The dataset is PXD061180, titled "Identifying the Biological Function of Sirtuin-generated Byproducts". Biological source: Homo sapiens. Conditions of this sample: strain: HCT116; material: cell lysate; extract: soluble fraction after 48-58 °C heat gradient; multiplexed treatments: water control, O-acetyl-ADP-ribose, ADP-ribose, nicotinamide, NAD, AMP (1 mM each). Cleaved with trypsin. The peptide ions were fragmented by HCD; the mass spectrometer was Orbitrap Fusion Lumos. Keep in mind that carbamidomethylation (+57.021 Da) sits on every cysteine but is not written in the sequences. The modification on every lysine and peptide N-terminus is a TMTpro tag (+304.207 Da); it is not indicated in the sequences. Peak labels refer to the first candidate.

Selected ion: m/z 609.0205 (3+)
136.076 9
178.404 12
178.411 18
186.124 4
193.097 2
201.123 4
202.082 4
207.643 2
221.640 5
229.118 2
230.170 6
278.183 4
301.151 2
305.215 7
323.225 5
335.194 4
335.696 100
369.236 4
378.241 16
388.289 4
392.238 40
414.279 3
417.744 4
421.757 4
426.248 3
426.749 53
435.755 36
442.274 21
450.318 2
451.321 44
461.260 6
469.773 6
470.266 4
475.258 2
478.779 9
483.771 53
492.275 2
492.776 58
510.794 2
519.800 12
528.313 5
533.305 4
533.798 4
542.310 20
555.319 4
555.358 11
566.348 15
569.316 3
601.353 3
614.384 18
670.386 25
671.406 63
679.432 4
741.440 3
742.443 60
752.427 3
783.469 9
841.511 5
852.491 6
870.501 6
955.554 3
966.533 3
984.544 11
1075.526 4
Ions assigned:
451.321: y1 +K
614.384: y2 +Y
671.406: y3 +G
742.443: y4 +A
841.511: y5 +V
955.554: y6 +N
442.274: b1 +H
221.640: b1^2
555.358: b2 +L
278.183: b2^2
670.386: b3 +D
335.696: b3^2
783.469: b4 +L
392.238: b4^2
870.501: b5 +S
435.755: b5^2
984.544: b6 +N
492.776: b6^2
542.310: b7^2 +V
852.491: b5-H2O
426.749: b5-H2O^2
966.533: b6-H2O
483.771: b6-H2O^2
533.305: b7-H2O^2
533.798: b7-NH3^2
569.316: b8-NH3^2
414.279: a1
201.123: internal LS
202.082: internal SN
229.118: internal LD
301.151: internal SNV
136.076: immonium Y
305.215: intact tag
Candidate: HLDLSNVAGYK
Confidence: confident
Modified residues: only the fixed ones; Elemental formula: C70[13C]14H135N17[15N]4O23; Monoisotopic mass: 1824.0391 Da; Mass error: +0.3 ppm; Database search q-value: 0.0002; Source protein: Protein kinase C and casein kinase substrate in neurons protein 2 (PACSIN2, Q9UNF0); Protein positions: 254-264; Protein's organism: Homo sapiens; Precursor neutral mass: 1824.040 Da; Stretches of unproven order: none